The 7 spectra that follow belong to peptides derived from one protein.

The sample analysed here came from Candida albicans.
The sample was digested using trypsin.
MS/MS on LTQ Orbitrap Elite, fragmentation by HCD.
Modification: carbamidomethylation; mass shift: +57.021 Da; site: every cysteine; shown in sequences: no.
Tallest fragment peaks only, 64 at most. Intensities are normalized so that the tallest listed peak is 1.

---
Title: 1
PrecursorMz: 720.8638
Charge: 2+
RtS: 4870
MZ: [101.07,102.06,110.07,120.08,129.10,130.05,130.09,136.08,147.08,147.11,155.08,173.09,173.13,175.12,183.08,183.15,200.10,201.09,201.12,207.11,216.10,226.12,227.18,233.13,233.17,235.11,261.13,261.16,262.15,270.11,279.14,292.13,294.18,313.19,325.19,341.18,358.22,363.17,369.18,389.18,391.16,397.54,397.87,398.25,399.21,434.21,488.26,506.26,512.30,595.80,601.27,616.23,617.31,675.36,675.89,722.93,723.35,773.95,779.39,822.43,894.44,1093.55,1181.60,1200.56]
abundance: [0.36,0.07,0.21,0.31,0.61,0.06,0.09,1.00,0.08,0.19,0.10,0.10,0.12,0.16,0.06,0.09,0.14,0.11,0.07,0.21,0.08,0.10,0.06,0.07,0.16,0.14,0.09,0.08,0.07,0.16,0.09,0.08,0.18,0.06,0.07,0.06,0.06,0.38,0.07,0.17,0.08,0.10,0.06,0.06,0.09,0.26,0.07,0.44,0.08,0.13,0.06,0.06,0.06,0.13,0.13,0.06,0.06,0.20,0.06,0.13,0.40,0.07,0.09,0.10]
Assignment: AYQAIPYQPDFK, confident
Fragment assignments:
ion	m/z
immonium Y	136.08
y1-H2O	129.10
y4	506.26
y7	894.44
b3	363.17
immonium Q	101.07
immonium F	120.08
b4	434.21
a2	207.11
y1	147.11
y2	294.18
int. PYQ	389.18
b2	235.11
y1-NH3	130.09
y4-H2O	488.26
int. QAI	313.19

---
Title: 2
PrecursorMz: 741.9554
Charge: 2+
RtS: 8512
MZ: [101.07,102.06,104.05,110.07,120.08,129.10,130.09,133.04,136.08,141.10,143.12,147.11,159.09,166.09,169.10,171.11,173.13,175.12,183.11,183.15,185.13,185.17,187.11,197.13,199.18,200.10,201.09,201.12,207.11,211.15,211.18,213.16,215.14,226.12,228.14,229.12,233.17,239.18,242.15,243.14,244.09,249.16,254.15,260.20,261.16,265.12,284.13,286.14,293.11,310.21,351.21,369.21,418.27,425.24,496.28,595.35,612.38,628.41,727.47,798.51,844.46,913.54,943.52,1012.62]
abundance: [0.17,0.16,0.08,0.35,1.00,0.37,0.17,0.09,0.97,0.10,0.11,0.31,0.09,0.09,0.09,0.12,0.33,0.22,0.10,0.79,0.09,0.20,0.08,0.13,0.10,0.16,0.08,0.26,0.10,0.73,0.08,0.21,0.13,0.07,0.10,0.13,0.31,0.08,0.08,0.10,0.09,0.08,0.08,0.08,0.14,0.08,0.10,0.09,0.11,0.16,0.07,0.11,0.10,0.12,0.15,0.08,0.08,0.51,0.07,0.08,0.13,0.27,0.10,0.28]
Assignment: FLPLVDAVPISAIK, confident
Fragment assignments:
ion	m/z
immonium F	120.08
y6	628.41
y1-H2O	129.10
a2	233.17
y1	147.11
y10	1012.62
y9	913.54
y1-NH3	130.09
int. PLV	310.21
int. PLVDA	496.28
b2	261.16
int. PLVD	425.24
int. PISA	369.21
y4	418.27
int. VDA	286.14
int. PLVDAV	595.35
y8	798.51
y2	260.20
y7	727.47

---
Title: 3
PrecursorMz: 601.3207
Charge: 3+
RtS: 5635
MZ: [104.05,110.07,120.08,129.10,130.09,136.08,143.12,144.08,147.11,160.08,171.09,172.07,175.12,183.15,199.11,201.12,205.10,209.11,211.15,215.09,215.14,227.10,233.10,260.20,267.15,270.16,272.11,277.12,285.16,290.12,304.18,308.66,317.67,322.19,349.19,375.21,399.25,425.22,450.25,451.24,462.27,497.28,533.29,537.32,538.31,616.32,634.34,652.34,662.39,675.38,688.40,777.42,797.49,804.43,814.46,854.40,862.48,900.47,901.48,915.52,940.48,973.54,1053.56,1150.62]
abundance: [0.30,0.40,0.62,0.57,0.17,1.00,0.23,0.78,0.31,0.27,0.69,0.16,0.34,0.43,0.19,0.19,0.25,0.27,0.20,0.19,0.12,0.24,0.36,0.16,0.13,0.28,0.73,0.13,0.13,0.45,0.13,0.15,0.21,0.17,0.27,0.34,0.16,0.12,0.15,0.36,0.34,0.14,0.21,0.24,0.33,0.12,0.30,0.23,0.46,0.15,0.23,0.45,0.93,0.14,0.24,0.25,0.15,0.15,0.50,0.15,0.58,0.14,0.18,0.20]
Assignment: HALQTTPLYDSLLSSR, confident
Fragment assignments:
ion	m/z
immonium Y	136.08
y8	940.48
p++	901.48
y6	662.39
y7	777.42
immonium H	110.07
y4	462.27
y1	175.12
b7++	375.21
b6-H2O	634.34
b2	209.11
y3	349.19
b6	652.34
b6-H2O++	317.67
b5-H2O	533.29
y10	1150.62
y9	1053.56
b3	322.19
b8	862.48
b4	450.25
b5-H2O++	267.15
b3-H2O	304.18

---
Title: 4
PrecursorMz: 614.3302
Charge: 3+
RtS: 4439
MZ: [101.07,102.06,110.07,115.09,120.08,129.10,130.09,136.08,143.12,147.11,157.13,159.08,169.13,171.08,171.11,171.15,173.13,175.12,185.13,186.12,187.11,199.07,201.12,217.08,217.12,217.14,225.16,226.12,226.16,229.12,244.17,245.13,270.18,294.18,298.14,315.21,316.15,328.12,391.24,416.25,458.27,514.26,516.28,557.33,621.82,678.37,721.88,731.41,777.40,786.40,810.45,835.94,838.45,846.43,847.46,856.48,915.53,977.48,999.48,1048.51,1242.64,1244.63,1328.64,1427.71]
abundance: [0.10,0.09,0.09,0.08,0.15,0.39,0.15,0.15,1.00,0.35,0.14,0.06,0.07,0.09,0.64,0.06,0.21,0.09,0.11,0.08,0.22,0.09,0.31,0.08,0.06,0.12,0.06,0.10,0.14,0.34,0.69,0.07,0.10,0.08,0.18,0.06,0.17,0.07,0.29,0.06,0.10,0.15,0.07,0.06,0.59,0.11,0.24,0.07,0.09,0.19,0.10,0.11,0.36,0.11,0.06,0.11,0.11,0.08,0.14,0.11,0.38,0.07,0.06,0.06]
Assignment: AVVESLPDDLRTETAPK, confident
Fragment assignments:
ion	m/z
a2	143.12
y2	244.17
b2	171.11
y11++	621.82
y1-H2O	129.10
y11	1242.64
y1	147.11
int. VE	229.12
int. SL	201.12
y13++	721.88
int. SL-CO	173.13
y14++	786.40
int. VES-H2O	298.14
int. VES	316.15
y1-NH3	130.09
y2-H2O	226.16
y8	915.53
y12++	678.37
y15++	835.94
y8++	458.27
b3	270.18
int. ES-H2O	199.07
y14-H2O++	777.40
immonium E	102.06
int. ES	217.08
int. PDD	328.12
y3	315.21
y4	416.25

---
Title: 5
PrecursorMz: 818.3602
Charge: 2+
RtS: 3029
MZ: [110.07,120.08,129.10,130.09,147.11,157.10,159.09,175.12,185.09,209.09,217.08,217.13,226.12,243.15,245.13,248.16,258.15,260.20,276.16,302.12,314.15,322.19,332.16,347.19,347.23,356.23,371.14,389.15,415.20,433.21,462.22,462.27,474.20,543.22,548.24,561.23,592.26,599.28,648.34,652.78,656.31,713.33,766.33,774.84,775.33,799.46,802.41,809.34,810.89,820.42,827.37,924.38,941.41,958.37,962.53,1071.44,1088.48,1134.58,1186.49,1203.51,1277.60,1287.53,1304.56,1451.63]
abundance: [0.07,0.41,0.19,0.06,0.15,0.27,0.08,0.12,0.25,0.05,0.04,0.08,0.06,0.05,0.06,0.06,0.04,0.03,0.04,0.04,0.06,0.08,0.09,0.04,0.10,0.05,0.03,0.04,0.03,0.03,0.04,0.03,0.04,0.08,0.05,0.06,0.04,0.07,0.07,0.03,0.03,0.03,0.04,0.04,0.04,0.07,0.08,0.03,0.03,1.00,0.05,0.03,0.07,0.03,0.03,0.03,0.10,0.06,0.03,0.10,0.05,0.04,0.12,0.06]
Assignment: SPFTDFNNNHDAEK, confident
Fragment assignments:
ion	m/z
immonium F	120.08
a2	157.10
b2	185.09
y1-H2O	129.10
y1	147.11
y11	1304.56
y10	1203.51
y9	1088.48
b3	332.16
int. PF-CO	217.13
y8	941.41
y5	599.28
immonium H	110.07
b3-H2O	314.15
y12	1451.63
y1-NH3	130.09
int. PF	245.13
y7	827.37
b5	548.24
y13++	774.84
y3	347.19
y2	276.16
y4	462.22
y2-H2O	258.15
y13-NH3++	766.33
y11-NH3	1287.53
int. TD	217.08
b4	433.21
b7	809.34
y6	713.33
b4-H2O	415.20
y8-NH3	924.38
y9-NH3	1071.44
y11++	652.78
y10-NH3	1186.49

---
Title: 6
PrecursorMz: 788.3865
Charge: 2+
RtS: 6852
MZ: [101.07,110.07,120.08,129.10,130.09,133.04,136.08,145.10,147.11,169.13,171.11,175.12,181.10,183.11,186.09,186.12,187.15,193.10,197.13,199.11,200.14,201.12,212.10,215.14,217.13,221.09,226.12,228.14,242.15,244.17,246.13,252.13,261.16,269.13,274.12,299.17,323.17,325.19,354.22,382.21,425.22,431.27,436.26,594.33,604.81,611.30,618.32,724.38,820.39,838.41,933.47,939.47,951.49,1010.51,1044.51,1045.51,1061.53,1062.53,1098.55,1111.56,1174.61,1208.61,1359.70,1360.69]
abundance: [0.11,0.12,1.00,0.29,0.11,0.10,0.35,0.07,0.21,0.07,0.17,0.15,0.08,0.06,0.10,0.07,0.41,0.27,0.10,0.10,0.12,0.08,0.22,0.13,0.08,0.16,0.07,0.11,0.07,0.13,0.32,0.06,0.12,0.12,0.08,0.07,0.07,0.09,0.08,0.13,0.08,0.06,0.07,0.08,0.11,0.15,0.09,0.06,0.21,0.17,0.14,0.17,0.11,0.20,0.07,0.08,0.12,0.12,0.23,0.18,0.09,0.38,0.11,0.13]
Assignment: GYFPTATNIWYSR, confident
Fragment assignments:
ion	m/z
immonium F	120.08
y10	1208.61
immonium Y	136.08
a2	193.10
y8	1010.51
y9	1111.56
y7	939.47
b2	221.09
y1	175.12
y4	611.30
y10++	604.81
y3	425.22
y5	724.38
Probably co-isolated: TIGGALQISDNSELR (2+), giving b2 215.14, y5 618.32, y7 820.39, y8 933.47, y9 1061.53, y10 1174.61, y13 1359.70

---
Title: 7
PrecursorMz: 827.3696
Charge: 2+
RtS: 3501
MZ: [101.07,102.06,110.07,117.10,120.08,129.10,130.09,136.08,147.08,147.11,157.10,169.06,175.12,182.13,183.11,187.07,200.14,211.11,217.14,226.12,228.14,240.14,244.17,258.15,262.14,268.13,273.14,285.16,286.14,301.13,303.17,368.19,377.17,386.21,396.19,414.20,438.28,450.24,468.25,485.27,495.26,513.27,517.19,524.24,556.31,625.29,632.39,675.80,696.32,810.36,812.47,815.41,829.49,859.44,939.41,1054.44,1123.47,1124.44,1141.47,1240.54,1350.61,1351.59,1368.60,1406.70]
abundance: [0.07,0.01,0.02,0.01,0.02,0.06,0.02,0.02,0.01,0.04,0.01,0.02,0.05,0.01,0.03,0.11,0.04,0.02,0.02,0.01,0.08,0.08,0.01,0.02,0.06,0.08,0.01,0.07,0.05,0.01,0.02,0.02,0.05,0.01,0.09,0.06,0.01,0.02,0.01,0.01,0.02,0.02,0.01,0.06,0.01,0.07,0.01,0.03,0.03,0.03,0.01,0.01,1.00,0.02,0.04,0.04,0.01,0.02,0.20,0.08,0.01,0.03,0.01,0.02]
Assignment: EGVQVSDENATFDDK, confident
Fragment assignments:
ion	m/z
y10	1141.47
b2	187.07
b4-H2O	396.19
y11	1240.54
int. VQ	228.14
b3-H2O	268.13
immonium Q	101.07
int. GVQ	285.16
y5	625.29
y1-H2O	129.10
b4	414.20
y4	524.24
y2	262.14
b3	286.14
y3	377.17
y9	1054.44
y1	147.11
y8	939.41
int. VQ-CO	200.14
y7	810.36
y6	696.32
y12-H2O++	675.80
b2-H2O	169.06
b5-H2O	495.26
immonium F	120.08
y10-NH3	1124.44
y1-NH3	130.09
b5	513.27
a3	258.15
int. GV	157.10
a5	485.27
y12	1368.60
a4	386.21
a1	102.06

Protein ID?
Phm7p (PHM7, A0A1D8PI19).

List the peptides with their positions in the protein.
AVVESLPDDLRTETAPK (50-66), HALQTTPLYDSLLSSR (180-195), GYFPTATNIWYSR (214-226), AYQAIPYQPDFK (346-357), FLPLVDAVPISAIK (689-702), SPFTDFNNNHDAEK (792-805), EGVQVSDENATFDDK (895-909).

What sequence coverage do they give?
Coverage by residue: 101 of 927 (11%).